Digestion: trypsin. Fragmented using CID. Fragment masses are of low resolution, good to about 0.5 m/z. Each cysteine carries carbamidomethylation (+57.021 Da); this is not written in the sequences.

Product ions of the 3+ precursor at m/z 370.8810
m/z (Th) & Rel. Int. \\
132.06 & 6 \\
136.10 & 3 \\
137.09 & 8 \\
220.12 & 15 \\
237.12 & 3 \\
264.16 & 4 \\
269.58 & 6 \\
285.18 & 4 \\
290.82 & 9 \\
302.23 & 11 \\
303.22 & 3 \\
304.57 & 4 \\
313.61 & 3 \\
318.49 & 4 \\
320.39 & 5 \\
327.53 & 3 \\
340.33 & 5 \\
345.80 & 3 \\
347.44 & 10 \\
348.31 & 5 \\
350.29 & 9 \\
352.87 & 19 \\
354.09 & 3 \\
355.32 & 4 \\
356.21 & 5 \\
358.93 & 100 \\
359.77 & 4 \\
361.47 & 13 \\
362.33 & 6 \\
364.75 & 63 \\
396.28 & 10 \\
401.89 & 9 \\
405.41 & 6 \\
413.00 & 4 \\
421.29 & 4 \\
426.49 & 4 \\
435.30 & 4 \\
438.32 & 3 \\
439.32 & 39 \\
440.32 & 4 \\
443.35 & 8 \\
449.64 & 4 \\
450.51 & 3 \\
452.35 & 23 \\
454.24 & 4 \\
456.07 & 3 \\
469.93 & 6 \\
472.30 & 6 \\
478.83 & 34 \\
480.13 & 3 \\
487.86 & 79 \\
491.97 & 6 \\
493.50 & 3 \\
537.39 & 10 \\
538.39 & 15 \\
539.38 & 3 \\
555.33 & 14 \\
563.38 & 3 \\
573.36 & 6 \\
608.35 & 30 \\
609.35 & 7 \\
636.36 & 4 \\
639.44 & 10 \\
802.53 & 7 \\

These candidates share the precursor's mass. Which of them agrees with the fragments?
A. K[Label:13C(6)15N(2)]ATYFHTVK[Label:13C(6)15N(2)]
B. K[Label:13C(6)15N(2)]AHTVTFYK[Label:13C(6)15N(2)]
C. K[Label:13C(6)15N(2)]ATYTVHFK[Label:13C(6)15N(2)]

C.

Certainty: very high
Fragment annotation: y(8)++ at 487.86; precursor-H2O+++ at 364.75; y(3) at 439.32; b(8)++ at 478.83; y(7)++ at 452.35; y(4) at 538.39; y(3)++ at 220.12; b(5)-H2O at 555.33; y(2) at 302.23; y(5) at 639.44; b(7)-H2O++ at 396.28; y(6)++ at 401.89; y(1)-H2O at 137.09; y(6) at 802.53; b(5) at 573.36; b(7)++ at 405.41; b(4) at 472.30; y(5)++ at 320.39; y(2)-NH3 at 285.18; y(3) M+1 at 440.32; y(3)-H2O at 421.29; Y immonium at 136.10; y(4) M+1 at 539.38